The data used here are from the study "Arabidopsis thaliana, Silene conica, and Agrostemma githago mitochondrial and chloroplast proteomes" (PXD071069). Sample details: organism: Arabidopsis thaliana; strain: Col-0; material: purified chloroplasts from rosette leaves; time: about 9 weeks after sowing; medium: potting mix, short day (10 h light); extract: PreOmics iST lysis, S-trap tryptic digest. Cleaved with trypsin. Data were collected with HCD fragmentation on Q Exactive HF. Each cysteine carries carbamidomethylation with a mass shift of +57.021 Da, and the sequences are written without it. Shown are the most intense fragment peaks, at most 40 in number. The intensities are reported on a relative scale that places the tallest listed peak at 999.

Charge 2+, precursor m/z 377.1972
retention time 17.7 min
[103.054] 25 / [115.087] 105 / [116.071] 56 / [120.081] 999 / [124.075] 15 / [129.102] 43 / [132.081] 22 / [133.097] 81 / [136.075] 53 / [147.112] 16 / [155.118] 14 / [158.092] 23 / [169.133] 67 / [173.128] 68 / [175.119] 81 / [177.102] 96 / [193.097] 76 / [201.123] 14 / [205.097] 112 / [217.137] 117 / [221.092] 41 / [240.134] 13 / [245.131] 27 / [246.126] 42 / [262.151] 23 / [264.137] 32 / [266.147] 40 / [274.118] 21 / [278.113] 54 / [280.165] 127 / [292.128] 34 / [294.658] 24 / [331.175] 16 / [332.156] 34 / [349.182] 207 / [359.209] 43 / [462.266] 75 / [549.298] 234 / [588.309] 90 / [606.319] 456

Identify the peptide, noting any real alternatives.
FGSISSR
Estimated confidence: 99%
Not ruled out: none in contention

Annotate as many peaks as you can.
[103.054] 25 n/a / [115.087] 105 n/a / [116.071] 56 n/a / [120.081] 999 imm. F / [124.075] 15 n/a / [129.102] 43 n/a / [132.081] 22 n/a / [133.097] 81 n/a / [136.075] 53 n/a / [147.112] 16 n/a / [155.118] 14 n/a / [158.092] 23 y(1)-NH3+ / [169.133] 67 n/a / [173.128] 68 int(SI-CO) / [175.119] 81 y(1)+ / [177.102] 96 a(2)+ / [193.097] 76 n/a / [201.123] 14 int(SI) / [205.097] 112 b(2)+ / [217.137] 117 n/a / [221.092] 41 n/a / [240.134] 13 n/a / [245.131] 27 n/a / [246.126] 42 n/a / [262.151] 23 y(2)+ / [264.137] 32 a(3)+ / [266.147] 40 y(5)-H2O++ / [274.118] 21 b(3)-H2O+ / [278.113] 54 n/a / [280.165] 127 n/a / [292.128] 34 b(3)+ / [294.658] 24 y(6)-H2O++ / [331.175] 16 y(3)-H2O+ / [332.156] 34 y(3)-NH3+ / [349.182] 207 y(3)+ / [359.209] 43 n/a / [462.266] 75 y(4)+ / [549.298] 234 y(5)+ / [588.309] 90 y(6)-H2O+ / [606.319] 456 y(6)+

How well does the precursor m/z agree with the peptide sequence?
Using the theoretical m/z of 377.1981, one obtains an error of -2.5 ppm.

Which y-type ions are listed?
y1, y2, y3, y4, y5 and y6.

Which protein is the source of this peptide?
(thale cress) hypothetical protein (AT9943_LOCUS19267, A0A7G2FEX7, Arabidopsis thaliana), residues 41 to 47; it is shared, with other genes numbering 4.

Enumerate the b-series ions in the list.
b2 and b3.